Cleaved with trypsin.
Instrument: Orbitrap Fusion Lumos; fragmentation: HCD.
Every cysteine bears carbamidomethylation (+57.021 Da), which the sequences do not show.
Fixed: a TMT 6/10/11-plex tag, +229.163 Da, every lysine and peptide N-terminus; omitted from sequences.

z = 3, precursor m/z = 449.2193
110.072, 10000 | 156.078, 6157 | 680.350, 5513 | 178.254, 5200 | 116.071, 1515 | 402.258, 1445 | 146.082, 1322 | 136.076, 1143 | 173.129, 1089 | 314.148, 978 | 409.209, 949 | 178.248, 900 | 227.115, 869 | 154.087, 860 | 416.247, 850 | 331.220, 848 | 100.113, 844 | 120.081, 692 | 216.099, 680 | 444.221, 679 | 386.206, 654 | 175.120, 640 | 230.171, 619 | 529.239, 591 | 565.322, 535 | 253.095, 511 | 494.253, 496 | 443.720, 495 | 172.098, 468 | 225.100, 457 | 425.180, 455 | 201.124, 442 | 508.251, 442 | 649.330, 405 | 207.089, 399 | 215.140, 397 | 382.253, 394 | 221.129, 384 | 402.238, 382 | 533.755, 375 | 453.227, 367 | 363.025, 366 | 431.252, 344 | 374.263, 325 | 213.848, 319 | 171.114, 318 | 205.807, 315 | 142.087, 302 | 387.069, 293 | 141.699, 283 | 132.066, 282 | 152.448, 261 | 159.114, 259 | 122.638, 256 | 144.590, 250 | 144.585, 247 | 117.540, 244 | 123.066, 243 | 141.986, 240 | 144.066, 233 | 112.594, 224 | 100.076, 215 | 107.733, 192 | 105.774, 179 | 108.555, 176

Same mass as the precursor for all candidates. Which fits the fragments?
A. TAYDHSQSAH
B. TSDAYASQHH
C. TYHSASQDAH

A, sequence TAYDHSQSAH.

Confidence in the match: 0.99
Labelled peaks: 110.072 = immonium H; 136.076 = immonium Y; 156.078 = y1; 207.089 = HS-H2O internal; 216.099 = SQ internal; 225.100 = HS internal; 227.115 = y2; 230.171 = cleaved tag; 253.095 = DH internal; 314.148 = y3; 331.220 = b1; 374.263 = a2; 402.258 = b2; 409.209 = b5++; 425.180 = y4-NH3; 443.720 = b6-H2O++; 529.239 = y5; 565.322 = b3; 680.350 = b4